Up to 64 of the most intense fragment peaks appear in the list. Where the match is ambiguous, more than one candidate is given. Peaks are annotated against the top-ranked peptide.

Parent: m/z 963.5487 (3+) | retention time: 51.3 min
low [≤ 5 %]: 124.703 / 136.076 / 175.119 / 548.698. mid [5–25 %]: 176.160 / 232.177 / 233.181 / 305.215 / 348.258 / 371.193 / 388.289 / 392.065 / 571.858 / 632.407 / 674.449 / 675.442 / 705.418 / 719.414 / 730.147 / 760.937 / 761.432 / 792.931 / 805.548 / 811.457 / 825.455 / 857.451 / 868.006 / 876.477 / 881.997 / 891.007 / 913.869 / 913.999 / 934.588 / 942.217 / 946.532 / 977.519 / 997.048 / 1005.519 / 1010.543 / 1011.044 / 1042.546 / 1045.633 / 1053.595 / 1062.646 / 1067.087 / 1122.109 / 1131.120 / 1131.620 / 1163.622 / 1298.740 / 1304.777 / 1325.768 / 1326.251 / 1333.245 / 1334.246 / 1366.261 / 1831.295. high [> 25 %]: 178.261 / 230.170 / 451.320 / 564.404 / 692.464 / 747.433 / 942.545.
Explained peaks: 451.320: y1, 564.404: y2, 692.464: y3, 805.548: y4, 934.588: y5, 1062.646: y6, 1304.777: y8, 632.407: b3, 747.433: b4, 876.477: b5, 1005.519: b6, 719.414: b7++, 792.931: b8++, 857.451: b9++, 913.999: b10++, 1042.546: b12++, 674.449: y3-H2O, 675.442: y3-NH3, 977.519: a6, 942.217: prec-CH4SO+++, 371.193: internal EIQ, 305.215: tag ion, 942.545: prec-CH4SO+++ 13C
Peptide: AQK[+304.2071]DEEK[+304.2071]M[+15.9949]EIQEIQLK[+304.2071]
Match probability: 99%
Theoretical neutral mass: 2887.6146 Da | Error: +3.3 ppm | Matched intensity: 45% | Bonds covered: 13 of 15 | Protein match: Tropomyosin alpha-1 chain (Tpm1, P58771) | Organism: Mus musculus | Residues the ladder does not order: A1-K3

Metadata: Source species: Mus musculus. Recorded for this sample: material: heart. Protein cleavage by trypsin. These are HCD spectra acquired on Orbitrap Fusion Lumos.